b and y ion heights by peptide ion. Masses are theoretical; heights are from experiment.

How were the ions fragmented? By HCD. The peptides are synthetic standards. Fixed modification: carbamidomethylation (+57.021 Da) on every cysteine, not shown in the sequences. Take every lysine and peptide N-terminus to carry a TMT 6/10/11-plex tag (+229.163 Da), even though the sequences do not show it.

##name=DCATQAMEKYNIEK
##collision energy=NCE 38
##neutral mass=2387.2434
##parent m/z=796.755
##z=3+
# | m/z | rel. int. | ion
--- | --- | --- | ---
1 | 345.197 | 100 | b1
2 | 376.276 | 93 | y1
3 | 505.228 | 56 | b2
4 | 505.318 | 50 | y2
5 | 576.265 | 39 | b3
6 | 618.402 | 23 | y3
7 | 626.887 | 9 | y6^2
8 | 677.313 | 32 | b4
9 | 691.408 | 4 | y7^2
10 | 732.445 | 24 | y4
11 | 747.378 | 17 | b9^2
12 | 756.928 | 5 | y8^2
13 | 792.447 | 5 | y9^2
14 | 805.371 | 47 | b5
15 | 828.910 | 7 | b10^2
16 | 876.408 | 43 | b6
17 | 885.931 | 16 | b11^2
18 | 895.509 | 23 | y5
19 | 907.000 | 3 | y11^2
20 | 1006.995 | 3 | b13^2
21 | 1007.449 | 18 | b7
22 | 1022.534 | 4 | y13^2
23 | 1136.491 | 16 | b8
24 | 1381.809 | 3 | y7

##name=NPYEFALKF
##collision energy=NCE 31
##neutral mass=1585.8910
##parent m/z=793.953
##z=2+
# | m/z | rel. int. | ion
--- | --- | --- | ---
1 | 344.213 | 90 | b1
2 | 441.266 | 5 | b2
3 | 523.344 | 24 | y2
4 | 604.329 | 10 | b3
5 | 622.350 | 4 | y8^2
6 | 636.428 | 20 | y3
7 | 707.465 | 20 | y4
8 | 711.413 | 51 | b8^2
9 | 733.372 | 29 | b4
10 | 854.534 | 35 | y5
11 | 880.440 | 16 | b5
12 | 951.477 | 21 | b6
13 | 983.576 | 22 | y6
14 | 1064.561 | 19 | b7
15 | 1146.640 | 9 | y7
16 | 1243.692 | 100 | y8

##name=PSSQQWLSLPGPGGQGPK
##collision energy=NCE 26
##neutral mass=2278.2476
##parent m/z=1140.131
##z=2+
# | m/z | rel. int. | ion
--- | --- | --- | ---
1 | 530.350 | 22 | y3
2 | 757.404 | 11 | b5
3 | 869.504 | 11 | y7
4 | 943.484 | 11 | b6
5 | 1023.578 | 100 | y9
6 | 1056.568 | 22 | b7
7 | 1143.600 | 11 | b8
8 | 1223.695 | 11 | y11
9 | 1256.684 | 44 | b9

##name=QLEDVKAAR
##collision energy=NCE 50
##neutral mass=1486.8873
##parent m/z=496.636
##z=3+
# | m/z | rel. int. | ion
--- | --- | --- | ---
1 | 175.119 | 100 | y1
2 | 246.156 | 11 | y2
3 | 317.193 | 15 | y3
4 | 337.729 | 3 | y4^2
5 | 358.229 | 77 | b1
6 | 387.263 | 24 | y5^2
7 | 444.777 | 4 | y6^2
8 | 471.313 | 31 | b2
9 | 509.298 | 3 | y7^2
10 | 565.840 | 3 | y8^2
11 | 586.358 | 9 | b6^2
12 | 600.355 | 21 | b3
13 | 674.451 | 3 | y4
14 | 715.382 | 64 | b4
15 | 773.519 | 4 | y5
16 | 1017.589 | 3 | y7
17 | 1130.673 | 3 | y8